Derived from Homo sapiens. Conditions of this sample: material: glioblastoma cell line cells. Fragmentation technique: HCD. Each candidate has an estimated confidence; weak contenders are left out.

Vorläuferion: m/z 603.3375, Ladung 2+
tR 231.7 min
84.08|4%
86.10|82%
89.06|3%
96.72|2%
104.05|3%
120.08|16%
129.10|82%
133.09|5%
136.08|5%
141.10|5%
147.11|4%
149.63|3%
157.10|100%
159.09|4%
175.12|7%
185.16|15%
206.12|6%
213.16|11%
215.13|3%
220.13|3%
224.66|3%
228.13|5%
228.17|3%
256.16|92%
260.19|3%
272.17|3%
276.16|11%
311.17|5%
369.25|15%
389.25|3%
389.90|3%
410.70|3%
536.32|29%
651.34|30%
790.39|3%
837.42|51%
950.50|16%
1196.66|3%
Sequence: [+43.0058]-IVIWDFLTR (secure, 99%)
Precursor error: +0.0 ppm | Measured neutral mass: 1204.660 Da
Interpreted peaks:
  175.12 y1
  276.16 y2
  389.25 y3
  536.32 y4
  651.34 y5
  837.42 y6
  950.50 y7
  157.10 b1
  256.16 b2
  369.25 b3
  410.70 y6-NH3^2
  129.10 a1
  228.17 a2
  185.16 int(VI-CO)
  213.16 int(VI)
  86.10 L/I immonium
  120.08 F immonium
  159.09 W immonium